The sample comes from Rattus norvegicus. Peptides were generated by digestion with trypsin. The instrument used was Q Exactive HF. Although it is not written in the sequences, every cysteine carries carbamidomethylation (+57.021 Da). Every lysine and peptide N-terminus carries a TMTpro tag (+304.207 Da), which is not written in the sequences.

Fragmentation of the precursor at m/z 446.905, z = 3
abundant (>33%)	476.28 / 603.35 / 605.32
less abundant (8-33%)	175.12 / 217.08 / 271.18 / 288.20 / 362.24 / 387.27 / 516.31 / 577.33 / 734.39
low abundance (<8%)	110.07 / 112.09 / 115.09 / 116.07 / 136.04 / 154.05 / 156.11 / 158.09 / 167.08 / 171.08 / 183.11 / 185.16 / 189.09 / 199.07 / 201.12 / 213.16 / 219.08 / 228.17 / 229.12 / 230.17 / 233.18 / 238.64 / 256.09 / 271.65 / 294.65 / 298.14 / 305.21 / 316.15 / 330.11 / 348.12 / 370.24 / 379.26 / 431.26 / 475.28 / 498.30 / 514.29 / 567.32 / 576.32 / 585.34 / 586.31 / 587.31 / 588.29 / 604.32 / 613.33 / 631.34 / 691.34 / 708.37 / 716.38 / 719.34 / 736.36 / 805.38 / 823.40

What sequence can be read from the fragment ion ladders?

A precursor at m/z 446.905 with charge 3+ means a neutral mass of 1337.693 Da.

The y-ion series, read from the C-terminus, with a start of 19.018 (water plus a proton):
y1 175.12: +156.10 = R
y2 288.20: +113.08 = L/I
y3 387.27: +99.07 = V
y4 516.31: +129.04 = E
y5 603.35: +87.04 = S
y6 734.39: +131.04 = M
Going from the last y ion to the whole peptide (MH+): 604.31 = a gap that fits H + Y, or N + W, after taking off the terminal +304.21 (order open)

We read the b series from the N-terminus, starting from a proton (1.007):
b1 362.24: +361.23 = G with the terminal +304.21
b2 476.28: +114.04 = N
b3 605.32: +129.04 = E
b4 736.36: +131.04 = M
b5 823.40: +87.04 = S

This spectrum was matched to GNEMSEVLR, which has a computed mass of 1337.693 Da. The mass differences alone cannot distinguish L from I.

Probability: 0.99
Fragment matches:
mz,ion
112.09,Imm-R-NH3
158.09,y1-NH3
175.12,y1
185.16,internal VL-CO
189.09,internal SE-CO
199.07,internal SE-H2O
201.12,internal EV-CO
213.16,internal VL
217.08,internal SE
219.08,internal MS
229.12,internal EV
271.18,y2-NH3
288.20,y2
298.14,internal SEV-H2O
305.21,whole tag
316.15,internal SEV
330.11,internal EMS-H2O
348.12,internal EMS
362.24,b1
370.24,y3-NH3
387.27,y3
476.28,b2
498.30,y4-H2O
516.31,y4
577.33,a3
585.34,y5-H2O
586.31,y5-NH3
587.31,b3-H2O
588.29,b3-NH3
603.35,y5
605.32,b3
708.37,a4
716.38,y6-H2O
719.34,b4-NH3
734.39,y6
736.36,b4
805.38,b5-H2O
823.40,b5